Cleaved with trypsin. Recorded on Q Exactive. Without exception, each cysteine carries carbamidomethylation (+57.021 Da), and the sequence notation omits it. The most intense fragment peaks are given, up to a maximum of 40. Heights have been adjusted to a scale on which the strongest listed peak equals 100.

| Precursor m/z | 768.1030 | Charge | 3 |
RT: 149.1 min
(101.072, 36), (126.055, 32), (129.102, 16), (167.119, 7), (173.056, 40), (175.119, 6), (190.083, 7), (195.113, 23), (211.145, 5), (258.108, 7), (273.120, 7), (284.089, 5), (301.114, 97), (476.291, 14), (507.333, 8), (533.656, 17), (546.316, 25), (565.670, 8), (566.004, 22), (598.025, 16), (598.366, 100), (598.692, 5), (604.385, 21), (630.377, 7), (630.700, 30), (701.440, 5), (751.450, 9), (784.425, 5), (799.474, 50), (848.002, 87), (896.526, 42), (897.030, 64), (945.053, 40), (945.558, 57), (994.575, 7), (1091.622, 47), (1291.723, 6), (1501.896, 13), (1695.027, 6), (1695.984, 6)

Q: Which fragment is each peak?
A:
* 175.119 = y1 +R
* 598.366 = y6
* 784.425 = y8 +AD
* 994.575 = y10 +PI
* 1091.622 = y11 +P
* 546.316 = y11++
* 799.474 = y16++
* 848.002 = y17++ +P
* 896.526 = y18++ +P
* 945.053 = y19++ +P
* 173.056 = b1 +(carb)-E
* 301.114 = b2 +Q
* 284.089 = b2-NH3
* 273.120 = a2
* 167.119 = internal PP-CO
* 195.113 = internal PP
* 211.145 = internal LP
* 476.291 = internal PPPLA
* 604.385 = internal PPPLAK
* 101.072 = Imm-Q
* 897.030 = y18++ iso1
* 945.558 = y19++ iso1

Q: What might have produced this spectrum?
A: (carb)-EQLPPPPPLAKPPIADPAALAR
ID confidence: good, 90%

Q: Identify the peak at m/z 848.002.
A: The annotation at m/z 848.002 is y17++, which stands for the last 17 residues (PPPLAKPPIADPAALAR), charge 2+.

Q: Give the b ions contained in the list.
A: b1 and b2.

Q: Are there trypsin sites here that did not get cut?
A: Missed sites: 0.

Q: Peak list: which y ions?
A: y1, y6, y8, y10, y11, y16, y17, y18 and y19.